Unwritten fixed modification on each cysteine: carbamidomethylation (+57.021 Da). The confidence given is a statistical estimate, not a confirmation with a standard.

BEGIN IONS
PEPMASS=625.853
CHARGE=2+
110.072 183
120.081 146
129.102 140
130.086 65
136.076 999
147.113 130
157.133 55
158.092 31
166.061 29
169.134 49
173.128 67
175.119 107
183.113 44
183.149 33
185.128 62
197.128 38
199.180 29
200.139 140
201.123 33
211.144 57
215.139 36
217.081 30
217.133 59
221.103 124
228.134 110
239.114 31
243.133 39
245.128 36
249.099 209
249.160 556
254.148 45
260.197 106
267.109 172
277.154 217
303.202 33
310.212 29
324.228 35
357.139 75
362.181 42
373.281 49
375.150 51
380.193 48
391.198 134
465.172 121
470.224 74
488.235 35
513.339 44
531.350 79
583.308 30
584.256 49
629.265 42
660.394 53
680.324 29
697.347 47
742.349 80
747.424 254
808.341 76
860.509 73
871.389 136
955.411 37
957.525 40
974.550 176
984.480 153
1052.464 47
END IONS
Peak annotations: 129.102 y1-H2O+, 130.086 y1-NH3+, 136.076 immonium Y, 147.113 y1+, 173.128 internal-IS-CO, 183.113 internal-IS-H2O, 197.128 internal-TI-H2O, 200.139 internal-LN-CO, 201.123 internal-IS, 215.139 internal-TI, 217.081 internal-SE, 228.134 internal-LN, 249.160 a2+, 260.197 y2+, 277.154 b2+, 373.281 y3+, 375.150 internal-SEGT, 391.198 b3+, 513.339 y5-H2O+, 531.350 y5+, 660.394 y6+, 747.424 y7+, 860.509 y8+, 957.525 y9-NH3+, 974.550 y9+
What it could be:
- YLNISEGTILK (high)
Modifications: none | Matched intensity: 57% | Bonds covered: 8 of 10 | Observed mass: 1249.691 Da | Stretches of unproven order: Y1-L2, G7-T8

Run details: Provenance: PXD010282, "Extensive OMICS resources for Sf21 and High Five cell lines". The study's record names Spodoptera frugiperda and Trichoplusia ni. The peptides come from proteins digested with trypsin. Peaks come from MaxQuant's processed lists, in which most multiply charged fragments are given as 1+.